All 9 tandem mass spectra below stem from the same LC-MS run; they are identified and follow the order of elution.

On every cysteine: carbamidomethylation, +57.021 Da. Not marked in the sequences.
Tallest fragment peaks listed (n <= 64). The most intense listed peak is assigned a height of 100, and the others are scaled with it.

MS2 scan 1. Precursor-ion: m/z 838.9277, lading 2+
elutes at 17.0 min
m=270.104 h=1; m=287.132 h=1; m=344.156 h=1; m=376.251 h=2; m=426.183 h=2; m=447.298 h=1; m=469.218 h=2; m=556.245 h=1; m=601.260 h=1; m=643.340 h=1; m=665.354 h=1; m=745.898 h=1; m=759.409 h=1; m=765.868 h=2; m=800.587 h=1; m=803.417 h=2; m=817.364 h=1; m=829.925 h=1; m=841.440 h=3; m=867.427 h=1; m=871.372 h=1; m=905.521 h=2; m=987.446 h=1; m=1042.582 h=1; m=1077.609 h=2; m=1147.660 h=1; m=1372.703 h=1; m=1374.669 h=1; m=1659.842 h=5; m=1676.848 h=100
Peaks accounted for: y3 +TKK = 376.251, y4 +A = 447.298, y11 = 1147.660, y14²⁺ +TQN = 745.898, b6 = 601.260, b10 = 987.446, b15²⁺ = 765.868, y13-NH3 = 1372.703, b3-H2O = 270.104, prec-H2O²⁺ = 829.925, prec = 1676.848
Putative IDs:
1) DATQNAATDVKDATKK (prob. 90%)
Mods: none; Monoisotopic mass: 1675.8377 Da

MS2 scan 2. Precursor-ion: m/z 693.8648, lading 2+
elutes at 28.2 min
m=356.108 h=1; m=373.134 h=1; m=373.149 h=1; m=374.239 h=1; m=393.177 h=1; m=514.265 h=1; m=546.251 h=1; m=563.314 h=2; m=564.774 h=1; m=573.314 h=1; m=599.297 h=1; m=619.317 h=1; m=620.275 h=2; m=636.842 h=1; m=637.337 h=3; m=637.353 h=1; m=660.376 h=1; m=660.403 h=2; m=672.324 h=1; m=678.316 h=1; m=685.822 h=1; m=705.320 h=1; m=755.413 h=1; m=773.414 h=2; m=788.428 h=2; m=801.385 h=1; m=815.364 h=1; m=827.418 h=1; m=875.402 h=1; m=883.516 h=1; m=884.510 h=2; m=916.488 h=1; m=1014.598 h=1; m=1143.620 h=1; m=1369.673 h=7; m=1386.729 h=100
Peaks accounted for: y3 +NIK = 374.239, y6 +ERE = 788.428, y8 +IL = 1014.598, y9 +E = 1143.620, y10²⁺ +E = 636.842, b3 +NEE = 373.134, b5 +IL = 599.297, y7-H2O = 883.516, y9-H2O²⁺ = 563.314, b3-NH3 = 356.108
Putative IDs:
1) NEEILERENIK (prob. 90%)
Mods: none; Monoisotopic mass: 1385.7151 Da

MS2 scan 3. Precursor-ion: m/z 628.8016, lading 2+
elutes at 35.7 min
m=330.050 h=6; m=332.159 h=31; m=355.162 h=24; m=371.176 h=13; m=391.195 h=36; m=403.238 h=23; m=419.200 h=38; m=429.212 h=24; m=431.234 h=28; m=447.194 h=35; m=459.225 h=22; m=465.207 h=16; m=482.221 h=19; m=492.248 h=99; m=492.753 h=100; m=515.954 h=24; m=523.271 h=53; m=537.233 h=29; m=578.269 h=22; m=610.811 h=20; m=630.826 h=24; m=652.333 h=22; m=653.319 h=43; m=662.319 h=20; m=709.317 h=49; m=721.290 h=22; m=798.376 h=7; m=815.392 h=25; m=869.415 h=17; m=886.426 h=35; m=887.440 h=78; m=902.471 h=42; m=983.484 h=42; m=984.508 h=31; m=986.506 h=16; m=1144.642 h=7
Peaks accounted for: y5 = 652.333, y6 +Y = 815.392, y7 +A = 886.426, y8 +P = 983.484, y8²⁺ = 492.248, b4 = 371.176, y6-NH3 = 798.376, y7-NH3 = 869.415, int PAY = 332.159, int PAYVYD = 709.317, y8²⁺ isotope = 492.753
Putative IDs:
1) AMAPAYVYDQK (prob. 90%)
Mods: none; Monoisotopic mass: 1255.5907 Da

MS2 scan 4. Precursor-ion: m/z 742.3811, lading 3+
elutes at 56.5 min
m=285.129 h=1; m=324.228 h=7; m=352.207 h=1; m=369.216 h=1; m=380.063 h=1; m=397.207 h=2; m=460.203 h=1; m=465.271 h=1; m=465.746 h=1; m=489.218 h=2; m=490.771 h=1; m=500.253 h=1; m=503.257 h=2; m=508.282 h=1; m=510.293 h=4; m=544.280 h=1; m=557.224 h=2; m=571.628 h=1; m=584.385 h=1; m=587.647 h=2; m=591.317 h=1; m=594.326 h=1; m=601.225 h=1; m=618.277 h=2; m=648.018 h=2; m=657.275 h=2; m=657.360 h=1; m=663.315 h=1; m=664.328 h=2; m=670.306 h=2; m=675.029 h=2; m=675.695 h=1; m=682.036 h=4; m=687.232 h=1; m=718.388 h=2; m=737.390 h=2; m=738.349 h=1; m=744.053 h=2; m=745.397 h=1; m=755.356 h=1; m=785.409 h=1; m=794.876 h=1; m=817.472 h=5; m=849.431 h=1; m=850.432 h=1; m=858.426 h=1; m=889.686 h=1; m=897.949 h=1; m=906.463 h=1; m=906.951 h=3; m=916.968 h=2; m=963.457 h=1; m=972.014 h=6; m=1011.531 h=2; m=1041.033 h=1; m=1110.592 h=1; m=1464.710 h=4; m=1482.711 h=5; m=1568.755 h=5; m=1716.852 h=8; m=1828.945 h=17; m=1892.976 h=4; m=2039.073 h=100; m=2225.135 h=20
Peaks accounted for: y7 = 817.472, y8²⁺ +Y = 490.771, y13 = 1568.755, y14²⁺ +F = 858.426, y15 +I = 1828.945, y17 +PI = 2039.073, b4 = 397.207, b5 +I = 510.293, b6 +F = 657.360, b13²⁺ = 755.356, y5-H2O = 584.385, y12-NH3 = 1464.710, y14-H2O²⁺ = 849.431, y15-NH3²⁺ = 906.463, y17-NH3²⁺ = 1011.531, b16-H2O²⁺ = 916.968, prec = 2225.135, int PII = 324.228, int SKDE = 460.203
Putative IDs:
1) GEPIIFSKDEEYTNVKLDK (prob. 90%)
Mods: none; Monoisotopic mass: 2224.1263 Da

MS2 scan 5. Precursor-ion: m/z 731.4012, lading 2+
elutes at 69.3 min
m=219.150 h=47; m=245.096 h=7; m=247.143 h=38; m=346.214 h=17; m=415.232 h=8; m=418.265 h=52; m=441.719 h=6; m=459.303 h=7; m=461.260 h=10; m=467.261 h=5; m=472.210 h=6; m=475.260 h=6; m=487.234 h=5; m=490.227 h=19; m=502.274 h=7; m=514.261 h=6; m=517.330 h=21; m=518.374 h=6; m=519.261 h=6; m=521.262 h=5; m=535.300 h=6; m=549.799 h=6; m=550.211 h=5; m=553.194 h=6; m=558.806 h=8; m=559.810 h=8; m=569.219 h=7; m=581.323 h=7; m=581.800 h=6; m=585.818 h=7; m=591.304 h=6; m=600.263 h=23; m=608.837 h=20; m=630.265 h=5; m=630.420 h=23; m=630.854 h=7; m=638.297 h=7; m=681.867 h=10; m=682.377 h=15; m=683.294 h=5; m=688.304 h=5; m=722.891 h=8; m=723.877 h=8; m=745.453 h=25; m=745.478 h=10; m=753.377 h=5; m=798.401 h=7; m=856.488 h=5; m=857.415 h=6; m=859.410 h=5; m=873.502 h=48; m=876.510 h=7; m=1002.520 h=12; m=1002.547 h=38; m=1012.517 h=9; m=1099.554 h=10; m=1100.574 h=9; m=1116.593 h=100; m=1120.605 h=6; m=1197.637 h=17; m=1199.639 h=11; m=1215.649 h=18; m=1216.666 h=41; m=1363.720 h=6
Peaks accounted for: y4 = 418.265, y5 +V = 517.330, y6 +L = 630.420, y8 +EN = 873.502, y9 +E = 1002.547, y10 +N = 1116.593, y10²⁺ = 558.806, y11 +V = 1215.649, y12²⁺ +F = 681.867, b2 +VF = 247.143, b3 +V = 346.214, y8-NH3 = 856.488, y10-NH3 = 1099.554, y10-H2O²⁺ = 549.799, y11-H2O = 1197.637, a2 = 219.150, prec-NH3²⁺ = 722.891, int FVNE = 490.227
Putative IDs:
1) VFVNEENLVSAIK (prob. 99%)
Mods: none; Monoisotopic mass: 1460.7875 Da

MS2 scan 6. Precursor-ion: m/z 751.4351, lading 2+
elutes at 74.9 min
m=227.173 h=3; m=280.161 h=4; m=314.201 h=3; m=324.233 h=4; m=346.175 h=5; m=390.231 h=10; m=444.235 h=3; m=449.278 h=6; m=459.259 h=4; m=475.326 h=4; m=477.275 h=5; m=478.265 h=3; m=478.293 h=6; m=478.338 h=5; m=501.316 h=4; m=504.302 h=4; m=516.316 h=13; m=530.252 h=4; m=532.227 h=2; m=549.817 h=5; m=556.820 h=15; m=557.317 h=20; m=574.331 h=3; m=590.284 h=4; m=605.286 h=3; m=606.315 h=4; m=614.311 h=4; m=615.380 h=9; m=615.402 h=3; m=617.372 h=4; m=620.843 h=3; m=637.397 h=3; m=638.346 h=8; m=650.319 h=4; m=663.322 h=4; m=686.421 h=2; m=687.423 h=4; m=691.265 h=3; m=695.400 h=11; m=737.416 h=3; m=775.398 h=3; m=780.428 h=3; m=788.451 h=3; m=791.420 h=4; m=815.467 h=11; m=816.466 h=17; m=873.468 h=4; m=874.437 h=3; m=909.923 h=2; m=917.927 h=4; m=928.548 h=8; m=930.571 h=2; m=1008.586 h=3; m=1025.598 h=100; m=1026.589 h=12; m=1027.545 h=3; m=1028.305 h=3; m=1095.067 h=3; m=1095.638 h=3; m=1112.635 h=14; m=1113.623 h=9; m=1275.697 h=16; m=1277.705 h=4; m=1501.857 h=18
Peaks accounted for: y5 = 516.316, y6 +V = 615.380, y7 +A = 686.421, y8 +E = 815.467, y9 +L = 928.548, y10 +P = 1025.598, y11 +S = 1112.635, y11²⁺ = 556.820, y12 +Y = 1275.697, y12²⁺ = 638.346, b2 +IL = 227.173, b3 +Y = 390.231, b4 +S = 477.275, b5 +P = 574.331, b7 +LE = 816.466, y10-NH3 = 1008.586, y10-H2O²⁺ = 504.302, b4-H2O = 459.259, a4 = 449.278, prec = 1501.857, y11²⁺ isotope = 557.317
Putative IDs:
1) ILYSPLEAVNIAAK (prob. 99%)
Mods: none; Monoisotopic mass: 1500.8552 Da

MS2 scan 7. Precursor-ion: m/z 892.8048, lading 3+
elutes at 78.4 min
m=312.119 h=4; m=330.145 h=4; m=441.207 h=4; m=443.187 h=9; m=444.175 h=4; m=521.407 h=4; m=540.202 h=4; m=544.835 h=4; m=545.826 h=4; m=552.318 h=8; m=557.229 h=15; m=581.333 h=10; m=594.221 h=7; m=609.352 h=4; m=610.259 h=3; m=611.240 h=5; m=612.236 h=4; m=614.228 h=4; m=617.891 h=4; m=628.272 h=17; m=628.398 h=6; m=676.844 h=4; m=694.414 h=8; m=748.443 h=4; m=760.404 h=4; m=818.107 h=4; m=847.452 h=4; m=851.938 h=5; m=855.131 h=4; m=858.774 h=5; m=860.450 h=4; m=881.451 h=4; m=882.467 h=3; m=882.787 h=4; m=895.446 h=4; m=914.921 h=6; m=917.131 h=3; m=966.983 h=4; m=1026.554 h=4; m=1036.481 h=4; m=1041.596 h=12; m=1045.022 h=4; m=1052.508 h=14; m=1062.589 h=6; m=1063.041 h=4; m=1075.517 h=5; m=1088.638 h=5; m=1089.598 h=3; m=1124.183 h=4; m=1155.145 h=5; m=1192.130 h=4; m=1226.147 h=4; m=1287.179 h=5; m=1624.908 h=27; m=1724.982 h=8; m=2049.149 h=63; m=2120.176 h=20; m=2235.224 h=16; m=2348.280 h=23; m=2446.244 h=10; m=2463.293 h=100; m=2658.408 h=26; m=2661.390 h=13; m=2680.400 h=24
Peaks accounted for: y5 = 581.333, y6 +I = 694.414, y9 +TFV = 1041.596, y14 = 1624.908, y18 = 2049.149, y19 +A = 2120.176, y21 +NN = 2348.280, y22 +D = 2463.293, b4 = 443.187, b5 +N = 557.229, b6 +A = 628.272, b10 = 1052.508, y22-NH3 = 2446.244, b3-NH3 = 312.119, b5-NH3 = 540.202, b6-H2O = 610.259, b6-NH3 = 611.240
Putative IDs:
1) NVDNNAPDLVLNKNNTFVISLFSK (prob. 90%)
Mods: none; Monoisotopic mass: 2675.3919 Da

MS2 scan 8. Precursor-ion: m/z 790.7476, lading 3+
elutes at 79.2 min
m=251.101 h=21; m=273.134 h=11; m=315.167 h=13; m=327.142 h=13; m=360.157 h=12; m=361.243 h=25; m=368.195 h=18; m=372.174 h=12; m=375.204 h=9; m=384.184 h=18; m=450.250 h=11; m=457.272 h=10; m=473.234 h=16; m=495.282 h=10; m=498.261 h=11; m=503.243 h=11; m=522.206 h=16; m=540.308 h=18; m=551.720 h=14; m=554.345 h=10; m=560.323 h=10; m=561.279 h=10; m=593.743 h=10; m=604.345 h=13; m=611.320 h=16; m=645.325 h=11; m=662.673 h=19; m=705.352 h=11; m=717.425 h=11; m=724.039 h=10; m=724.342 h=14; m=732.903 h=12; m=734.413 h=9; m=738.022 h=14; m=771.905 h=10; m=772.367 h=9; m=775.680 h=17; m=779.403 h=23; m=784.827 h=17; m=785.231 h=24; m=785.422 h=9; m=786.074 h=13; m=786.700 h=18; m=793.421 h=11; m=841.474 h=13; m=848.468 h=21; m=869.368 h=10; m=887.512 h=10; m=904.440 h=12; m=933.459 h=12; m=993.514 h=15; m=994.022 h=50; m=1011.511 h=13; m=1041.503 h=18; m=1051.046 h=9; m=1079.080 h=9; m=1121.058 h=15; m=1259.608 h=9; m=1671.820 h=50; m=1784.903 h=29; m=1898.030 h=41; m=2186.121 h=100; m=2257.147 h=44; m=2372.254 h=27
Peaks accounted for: y6 = 705.352, y8 +QA = 904.440, y9 +H = 1041.503, y11 +FA = 1259.608, y14²⁺ +ALV = 771.905, y15 +E = 1671.820, y16 +L = 1784.903, y17 +L = 1898.030, y20 +SNS = 2186.121, y21 +A = 2257.147, b5 = 473.234, b4-H2O = 368.195, int NSL = 315.167
Putative IDs:
1) LASNSLLEALVFAHQASENIDK (prob. 90%)
Mods: none; Monoisotopic mass: 2369.2227 Da

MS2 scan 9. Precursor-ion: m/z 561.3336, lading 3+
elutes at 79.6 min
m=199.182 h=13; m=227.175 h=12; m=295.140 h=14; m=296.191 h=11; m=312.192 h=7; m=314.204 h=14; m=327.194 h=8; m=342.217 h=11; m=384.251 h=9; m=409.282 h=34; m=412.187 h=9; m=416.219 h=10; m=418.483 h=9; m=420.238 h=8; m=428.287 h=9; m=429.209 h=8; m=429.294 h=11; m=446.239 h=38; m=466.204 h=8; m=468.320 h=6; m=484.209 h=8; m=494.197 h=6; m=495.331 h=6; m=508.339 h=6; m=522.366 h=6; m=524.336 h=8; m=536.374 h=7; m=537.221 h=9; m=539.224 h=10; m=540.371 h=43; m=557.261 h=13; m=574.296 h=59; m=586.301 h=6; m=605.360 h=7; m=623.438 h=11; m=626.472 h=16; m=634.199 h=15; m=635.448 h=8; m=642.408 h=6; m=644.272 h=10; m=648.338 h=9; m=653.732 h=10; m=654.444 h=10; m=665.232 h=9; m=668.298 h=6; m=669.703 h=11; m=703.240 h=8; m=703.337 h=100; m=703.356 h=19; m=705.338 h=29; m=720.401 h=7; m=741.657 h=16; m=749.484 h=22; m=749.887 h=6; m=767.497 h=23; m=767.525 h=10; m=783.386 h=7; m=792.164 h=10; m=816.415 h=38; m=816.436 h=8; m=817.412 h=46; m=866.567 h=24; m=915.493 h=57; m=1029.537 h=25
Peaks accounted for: y4 = 446.239, y5 +Q = 574.296, y6 +E = 703.337, y7 +L = 816.415, y8 +V = 915.493, y9 +N = 1029.537, b2 +II = 227.175, b5 +VTL = 540.371, b7 +LN = 767.497, b8 +V = 866.567, y4-NH3 = 429.209, y5-NH3 = 557.261, b4-H2O = 409.282, b5-H2O = 522.366, b6-H2O = 635.448, b7-H2O = 749.484, a2 = 199.182
Putative IDs:
1) IIVTLLNVLEQNNAK (prob. 99%)
Mods: none; Monoisotopic mass: 1680.9774 Da

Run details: The sample originates from Flavobacterium johnsoniae. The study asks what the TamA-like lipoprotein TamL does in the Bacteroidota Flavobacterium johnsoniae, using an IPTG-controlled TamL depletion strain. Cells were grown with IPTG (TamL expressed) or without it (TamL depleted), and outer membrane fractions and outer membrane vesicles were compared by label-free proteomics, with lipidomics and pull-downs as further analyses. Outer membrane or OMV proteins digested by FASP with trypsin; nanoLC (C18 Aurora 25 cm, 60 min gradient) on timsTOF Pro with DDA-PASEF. Conditions of this sample: medium: CYE medium. enzyme=trypsin. Acquisition was done on timsTOF Pro.